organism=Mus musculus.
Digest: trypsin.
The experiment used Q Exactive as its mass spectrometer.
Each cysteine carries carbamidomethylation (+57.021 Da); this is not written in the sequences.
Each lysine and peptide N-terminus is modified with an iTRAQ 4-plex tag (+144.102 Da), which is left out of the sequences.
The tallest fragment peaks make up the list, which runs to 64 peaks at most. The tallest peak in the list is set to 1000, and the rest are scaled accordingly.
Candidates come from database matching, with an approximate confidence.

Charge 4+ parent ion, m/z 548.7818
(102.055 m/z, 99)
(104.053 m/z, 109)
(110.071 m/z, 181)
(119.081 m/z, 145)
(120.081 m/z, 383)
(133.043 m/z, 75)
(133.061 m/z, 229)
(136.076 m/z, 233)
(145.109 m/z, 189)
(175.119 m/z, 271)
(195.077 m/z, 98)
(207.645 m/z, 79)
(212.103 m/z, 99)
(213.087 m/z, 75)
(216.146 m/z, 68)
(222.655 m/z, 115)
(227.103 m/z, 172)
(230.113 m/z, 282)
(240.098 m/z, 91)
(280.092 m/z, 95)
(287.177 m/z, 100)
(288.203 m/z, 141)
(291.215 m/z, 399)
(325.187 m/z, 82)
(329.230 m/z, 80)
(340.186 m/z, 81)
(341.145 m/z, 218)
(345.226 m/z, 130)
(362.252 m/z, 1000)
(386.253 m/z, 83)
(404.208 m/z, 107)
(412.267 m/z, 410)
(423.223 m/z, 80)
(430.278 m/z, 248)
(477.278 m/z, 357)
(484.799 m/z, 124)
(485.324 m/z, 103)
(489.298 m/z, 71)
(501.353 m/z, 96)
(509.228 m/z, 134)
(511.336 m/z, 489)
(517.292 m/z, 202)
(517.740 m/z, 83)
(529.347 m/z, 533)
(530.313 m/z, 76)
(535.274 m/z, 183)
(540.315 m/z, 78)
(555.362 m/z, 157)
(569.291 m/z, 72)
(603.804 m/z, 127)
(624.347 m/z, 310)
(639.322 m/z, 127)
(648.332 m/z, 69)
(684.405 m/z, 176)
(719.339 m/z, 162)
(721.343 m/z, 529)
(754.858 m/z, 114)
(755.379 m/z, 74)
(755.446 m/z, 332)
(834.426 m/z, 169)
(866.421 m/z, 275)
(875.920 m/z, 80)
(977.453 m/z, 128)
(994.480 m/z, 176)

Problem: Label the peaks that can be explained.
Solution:
y1: 175.119
y3^2+: 222.655
y4^2+: 287.177
y8^2+: 535.274
y9^2+: 603.804
y10^2+: 639.322
y11^2+: 719.339
y12^2+: 754.858
y14^2+: 875.920
b2: 345.226
b4: 555.362
b5: 684.405
b6: 755.446
PLE internal: 340.186
Imm-E: 102.055
Imm-H: 110.071
Imm-F: 120.081
Imm-C(cam): 133.043
tag ion: 145.109

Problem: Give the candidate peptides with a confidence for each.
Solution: LSPLEACAHSFFDELRR
P(correct): 99%

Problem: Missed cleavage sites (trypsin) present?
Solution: 1, after R16.

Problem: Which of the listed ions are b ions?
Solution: b2, b4, b5 and b6.

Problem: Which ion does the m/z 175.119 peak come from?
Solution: Identity of m/z 175.119: y1 - the last residue (R), charge 1+.

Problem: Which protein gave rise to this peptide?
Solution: Glycogen synthase kinase-3 alpha (Gsk3a, Q2NL51), residues 393 to 409.